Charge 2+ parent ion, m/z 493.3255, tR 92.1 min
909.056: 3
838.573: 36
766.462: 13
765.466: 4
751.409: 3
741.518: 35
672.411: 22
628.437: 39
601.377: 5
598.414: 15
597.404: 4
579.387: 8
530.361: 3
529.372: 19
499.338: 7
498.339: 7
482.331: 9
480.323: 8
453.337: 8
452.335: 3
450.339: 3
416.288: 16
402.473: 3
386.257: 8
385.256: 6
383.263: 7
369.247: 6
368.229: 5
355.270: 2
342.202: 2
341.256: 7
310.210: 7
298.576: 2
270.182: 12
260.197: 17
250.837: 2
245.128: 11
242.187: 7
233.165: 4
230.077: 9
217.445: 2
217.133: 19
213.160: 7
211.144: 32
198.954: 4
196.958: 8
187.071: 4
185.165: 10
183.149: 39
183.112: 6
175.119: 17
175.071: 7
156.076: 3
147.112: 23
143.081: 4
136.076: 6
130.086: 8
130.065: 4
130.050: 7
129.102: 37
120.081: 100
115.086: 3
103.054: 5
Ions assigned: 147.112: y1 +K, 260.197: y2 +L, 416.288: y4 +GV, 529.372: y5 +I, 628.437: y6 +V, 741.518: y7 +L, 838.573: y8 +P, 245.128: b2 +FP, 129.102: y1-H2O, 130.086: y1-NH3, 242.187: y2-H2O, 341.256: y3-H2O, 217.133: a2, 183.149: internal PL-CO, 185.165: internal LV-CO, 211.144: internal PL, 213.160: internal LV, 270.182: internal VIG, 310.210: internal PLV, 369.247: internal VIGV, 383.263: internal LVIG, 579.387: internal PLVIGV, 120.081: imm. F
Shortlist:
* FPLVIGVLK 99%
PTMs: none; Precursor error: -0.8 ppm; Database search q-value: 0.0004; Source protein: Hypoxanthine phosphoribosyltransferase (hpt, A0A0B6AB37); Residues: 34-42; Organism: Priestia megaterium; Neutral mass: 984.636 Da; Stretches of unproven order: G6-V7

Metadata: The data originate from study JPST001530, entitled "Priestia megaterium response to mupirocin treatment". This one is from Priestia megaterium NBRC 15308 = ATCC 14581. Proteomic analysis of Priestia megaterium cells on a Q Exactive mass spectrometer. Conditions of this sample: strain: NBRC 15308 (ATCC 14581). The proteins were cleaved with trypsin. Acquired on Q Exactive.